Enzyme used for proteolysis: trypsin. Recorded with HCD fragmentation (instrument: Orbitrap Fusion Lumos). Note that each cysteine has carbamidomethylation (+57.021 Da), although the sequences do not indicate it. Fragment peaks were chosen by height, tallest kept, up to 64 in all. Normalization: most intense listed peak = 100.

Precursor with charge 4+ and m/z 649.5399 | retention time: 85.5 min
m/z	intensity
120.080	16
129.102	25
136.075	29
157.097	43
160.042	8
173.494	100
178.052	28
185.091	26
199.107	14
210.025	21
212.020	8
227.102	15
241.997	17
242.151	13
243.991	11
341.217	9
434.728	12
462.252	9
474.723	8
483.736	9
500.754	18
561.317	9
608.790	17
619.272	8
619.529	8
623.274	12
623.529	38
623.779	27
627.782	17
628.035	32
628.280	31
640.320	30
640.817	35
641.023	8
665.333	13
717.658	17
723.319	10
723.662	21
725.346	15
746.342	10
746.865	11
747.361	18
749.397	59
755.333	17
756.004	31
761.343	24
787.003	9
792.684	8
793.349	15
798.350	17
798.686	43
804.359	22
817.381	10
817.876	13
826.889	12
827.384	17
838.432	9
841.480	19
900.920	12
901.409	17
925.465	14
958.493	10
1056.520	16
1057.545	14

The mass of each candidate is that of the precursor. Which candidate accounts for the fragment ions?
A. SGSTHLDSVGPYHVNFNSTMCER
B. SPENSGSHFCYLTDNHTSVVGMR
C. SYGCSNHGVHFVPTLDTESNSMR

(B)

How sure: almost certain
Peaks accounted for: 120.080 (Imm-F), 136.075 (Imm-Y), 157.097 (a2), 185.091 (b2), 434.728 (y8-H2O++), 462.252 (y4), 500.754 (y9++), 561.317 (y5), 608.790 (y11++), 627.782 (y22++++), 628.035 (y22++++ M+1), 628.280 (y22++++ M+2), 665.333 (y12++), 723.319 (y19+++), 746.865 (y13++), 747.361 (y13++ M+1), 749.397 (y7), 761.343 (y20+++), 804.359 (y21+++), 817.876 (y14-H2O++), 826.889 (y14++), 827.384 (y14++ M+1)